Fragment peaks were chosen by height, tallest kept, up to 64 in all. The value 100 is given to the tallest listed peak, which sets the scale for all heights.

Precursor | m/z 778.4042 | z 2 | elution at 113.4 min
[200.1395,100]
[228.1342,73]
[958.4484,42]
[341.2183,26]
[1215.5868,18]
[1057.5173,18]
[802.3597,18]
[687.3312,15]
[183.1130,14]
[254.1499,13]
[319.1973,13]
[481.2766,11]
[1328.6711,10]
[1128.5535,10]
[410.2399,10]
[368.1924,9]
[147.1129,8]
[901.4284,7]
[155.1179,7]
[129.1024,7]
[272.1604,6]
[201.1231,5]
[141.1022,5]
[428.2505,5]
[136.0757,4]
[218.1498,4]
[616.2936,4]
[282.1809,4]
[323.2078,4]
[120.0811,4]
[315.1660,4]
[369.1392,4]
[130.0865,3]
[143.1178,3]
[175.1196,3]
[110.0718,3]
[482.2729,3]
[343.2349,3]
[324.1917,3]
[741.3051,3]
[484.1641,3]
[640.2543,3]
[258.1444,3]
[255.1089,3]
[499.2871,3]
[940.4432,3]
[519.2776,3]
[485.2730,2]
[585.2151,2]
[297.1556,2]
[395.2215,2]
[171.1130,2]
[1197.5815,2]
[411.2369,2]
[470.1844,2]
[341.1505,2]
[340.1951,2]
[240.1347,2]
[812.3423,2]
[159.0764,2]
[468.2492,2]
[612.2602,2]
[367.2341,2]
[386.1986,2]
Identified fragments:
m/z 147.1129: y1
m/z 218.1498: y2
m/z 319.1973: y3
m/z 519.2776: y5
m/z 616.2936: y6
m/z 687.3312: y7
m/z 802.3597: y8
m/z 901.4284: y9
m/z 958.4484: y10
m/z 1057.5173: y11
m/z 1128.5535: y12
m/z 1215.5868: y13
m/z 1328.6711: y14
m/z 228.1342: b2
m/z 341.2183: b3
m/z 428.2505: b4
m/z 499.2871: b5
m/z 129.1024: y1-H2O
m/z 130.0865: y1-NH3
m/z 201.1231: y2-NH3
m/z 940.4432: y10-H2O
m/z 1197.5815: y13-H2O
m/z 323.2078: b3-H2O
m/z 324.1917: b3-NH3
m/z 410.2399: b4-H2O
m/z 481.2766: b5-H2O
m/z 200.1395: a2
m/z 143.1178: internal AV-CO
m/z 159.0764: internal SA
m/z 171.1130: internal AV
m/z 240.1347: internal SAV-H2O
m/z 254.1499: internal LSA-H2O
m/z 258.1444: internal SAV
m/z 272.1604: internal LSA
m/z 315.1660: internal SAVG
m/z 369.1392: internal AD[Dehydrated]AE
Best hit: NILSAVGVDAD[Dehydrated]AETAK (confidence 90%)
Theoretical neutral mass: 1554.7890 Da; Share of listed intensity explained: 82%; From protein: Large ribosomal subunit protein P2 (rplp-2.2, Q9U1X9); Species: Caenorhabditis elegans; Observed mass: 1554.794 Da

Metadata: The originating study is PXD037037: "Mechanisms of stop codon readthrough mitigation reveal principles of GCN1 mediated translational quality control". Organisms in this study: Caenorhabditis elegans and Homo sapiens. Digestion: trypsin. Fragment spectra were generated by HCD and measured on Q Exactive HF.